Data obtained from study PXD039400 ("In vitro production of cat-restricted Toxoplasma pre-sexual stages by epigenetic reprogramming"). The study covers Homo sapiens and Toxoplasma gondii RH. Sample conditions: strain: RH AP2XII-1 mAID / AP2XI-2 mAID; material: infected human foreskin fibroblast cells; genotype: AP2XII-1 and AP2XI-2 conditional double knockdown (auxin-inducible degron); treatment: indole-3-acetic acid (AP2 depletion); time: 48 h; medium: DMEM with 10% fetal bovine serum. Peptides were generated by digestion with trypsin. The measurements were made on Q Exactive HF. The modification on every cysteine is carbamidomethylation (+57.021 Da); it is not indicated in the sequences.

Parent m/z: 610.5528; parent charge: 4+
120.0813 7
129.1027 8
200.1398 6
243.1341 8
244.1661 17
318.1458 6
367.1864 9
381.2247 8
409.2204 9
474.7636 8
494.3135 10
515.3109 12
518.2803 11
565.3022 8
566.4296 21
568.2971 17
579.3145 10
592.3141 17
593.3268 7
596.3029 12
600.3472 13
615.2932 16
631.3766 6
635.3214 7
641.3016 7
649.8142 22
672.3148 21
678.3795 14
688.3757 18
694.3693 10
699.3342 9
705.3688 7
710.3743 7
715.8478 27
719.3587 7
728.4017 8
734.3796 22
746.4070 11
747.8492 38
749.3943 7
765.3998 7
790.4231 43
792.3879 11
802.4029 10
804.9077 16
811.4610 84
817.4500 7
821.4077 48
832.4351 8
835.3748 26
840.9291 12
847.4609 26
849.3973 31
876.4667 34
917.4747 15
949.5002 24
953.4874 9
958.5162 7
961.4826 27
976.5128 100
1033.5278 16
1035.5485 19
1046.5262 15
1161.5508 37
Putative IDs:
#1 VPAEVAQHLPDEGM(ox)KPSDFVEK (uncertain, 60%)
Measured neutral mass: 2438.182 Da
Explained peaks: 120.0813 [F immonium], 129.1027 [y1-H2O], 635.3214 [b12-NH3++], 715.8478 [y13-CH4SO++], 747.8492 [y13++], 821.4077 [y7], 832.4351 [b8], 949.5002 [y8], 1161.5508 [y21-H2O++]